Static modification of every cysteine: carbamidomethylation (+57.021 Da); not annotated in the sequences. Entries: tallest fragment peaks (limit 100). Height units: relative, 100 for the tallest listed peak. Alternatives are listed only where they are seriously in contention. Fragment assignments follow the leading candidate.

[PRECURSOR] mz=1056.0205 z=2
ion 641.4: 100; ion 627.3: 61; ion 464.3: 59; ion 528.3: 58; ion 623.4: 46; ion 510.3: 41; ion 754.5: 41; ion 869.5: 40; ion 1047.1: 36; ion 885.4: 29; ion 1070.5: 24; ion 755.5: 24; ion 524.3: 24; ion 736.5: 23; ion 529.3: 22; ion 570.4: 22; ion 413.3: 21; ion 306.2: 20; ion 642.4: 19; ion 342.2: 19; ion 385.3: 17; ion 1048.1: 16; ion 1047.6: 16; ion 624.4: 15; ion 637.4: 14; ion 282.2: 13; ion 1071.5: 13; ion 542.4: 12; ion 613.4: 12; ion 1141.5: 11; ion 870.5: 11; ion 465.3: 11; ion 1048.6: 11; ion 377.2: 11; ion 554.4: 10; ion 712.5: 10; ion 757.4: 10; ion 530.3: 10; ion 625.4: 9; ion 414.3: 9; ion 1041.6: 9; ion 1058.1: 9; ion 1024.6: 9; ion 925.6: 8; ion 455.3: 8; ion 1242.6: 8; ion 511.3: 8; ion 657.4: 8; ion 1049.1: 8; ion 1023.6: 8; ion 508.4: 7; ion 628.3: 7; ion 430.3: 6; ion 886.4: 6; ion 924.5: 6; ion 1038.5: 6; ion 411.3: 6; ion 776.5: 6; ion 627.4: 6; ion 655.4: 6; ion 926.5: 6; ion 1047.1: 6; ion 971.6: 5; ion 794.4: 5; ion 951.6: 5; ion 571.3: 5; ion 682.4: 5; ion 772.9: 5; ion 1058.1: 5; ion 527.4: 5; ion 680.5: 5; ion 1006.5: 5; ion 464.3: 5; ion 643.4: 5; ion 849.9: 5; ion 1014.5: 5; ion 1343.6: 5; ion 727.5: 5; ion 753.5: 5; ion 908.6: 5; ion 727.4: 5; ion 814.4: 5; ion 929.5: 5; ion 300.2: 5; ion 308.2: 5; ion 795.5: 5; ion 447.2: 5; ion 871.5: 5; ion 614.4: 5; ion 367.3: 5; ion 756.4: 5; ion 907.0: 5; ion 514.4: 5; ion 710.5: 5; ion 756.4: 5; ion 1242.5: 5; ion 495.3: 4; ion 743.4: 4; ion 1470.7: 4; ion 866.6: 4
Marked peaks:
306.2 → y2 +MR
377.2 → y3 +A
464.3 → y4 +S
627.3 → y5 +Y
756.4 → y6 +E
885.4 → y7 +E
1070.5 → y9 +GQ
1141.5 → y10 +A
1242.6 → y11 +T
1470.7 → y13 +LD
849.9 → y15^2 +DI
1006.5 → y18^2 +SIL
300.2 → b3 +VSI
413.3 → b4 +L
528.3 → b5 +D
641.4 → b6 +I
754.5 → b7 +L
869.5 → b8 +D
1041.6 → b10 +TA
447.2 → y4-NH3
282.2 → b3-H2O
510.3 → b5-H2O
623.4 → b6-H2O
736.5 → b7-H2O
1023.6 → b10-H2O
385.3 → a4
613.4 → a6
1047.1 → p-H2O^2
511.3 → b5-H2O 13C
529.3 → b5 13C
624.4 → b6-H2O 13C
642.4 → b6 13C
755.5 → b7 13C
870.5 → b8 13C
886.4 → y7 13C
1071.5 → y9 13C
Candidate: VSILDILDTAGQEEYSAMR (confidence 99%)
Modified residues: none | Calculated mass: 2110.0252 Da | Error: +0.6 ppm | Matched intensity: 64% | Bonds covered: 15 of 18 | Precursor neutral mass: 2110.026 Da | Residues the ladder does not order: S2-I3, G11-Q12, M18-R19

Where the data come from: Source organism: Saccharomyces cerevisiae. The sample: strain: BY4741; material: isolated vacuoles; genotype: vps35 deletion; time: stationary phase. Proteolytic enzyme: trypsin. Fragment tolerance: 0.5 m/z.